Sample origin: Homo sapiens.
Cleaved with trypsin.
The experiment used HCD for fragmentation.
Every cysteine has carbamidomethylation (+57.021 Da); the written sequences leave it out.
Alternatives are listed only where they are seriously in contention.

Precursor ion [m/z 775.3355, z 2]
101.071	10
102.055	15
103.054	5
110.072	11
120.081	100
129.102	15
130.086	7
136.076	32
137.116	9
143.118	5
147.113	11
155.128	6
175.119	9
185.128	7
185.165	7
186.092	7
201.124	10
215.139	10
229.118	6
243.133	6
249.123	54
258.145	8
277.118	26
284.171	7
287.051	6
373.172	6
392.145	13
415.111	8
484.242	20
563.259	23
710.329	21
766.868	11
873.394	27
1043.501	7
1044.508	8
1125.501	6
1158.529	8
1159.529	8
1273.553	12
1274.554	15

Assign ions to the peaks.
120.081	immonium F
249.123	a2
136.076	immonium Y
873.394	y6
277.118	b2
563.259	y4
710.329	y5
129.102	y1-H2O
102.055	immonium E
1274.554	y10 isotope
392.145	b3
1273.553	y10
147.113	y1
101.071	immonium Q
1159.529	y9 isotope
1044.508	y8 isotope
1158.529	y9
258.145	y2-NH3
1043.501	y8
130.086	y1-NH3

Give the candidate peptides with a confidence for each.
#1 FEDN(+0.98)GIYFCQQK	0.99

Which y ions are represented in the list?
y1, y4, y5, y6, y8, y9 and y10.

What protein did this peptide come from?
B-cell antigen receptor complex-associated protein beta chain (CD79B, P40259), residues 114 to 125.

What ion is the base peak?
m/z 120.081, ion immonium F, the immonium ion of phenylalanine.

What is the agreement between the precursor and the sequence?
The theoretical value, m/z 775.3350, yields a relative error of +0.6 ppm.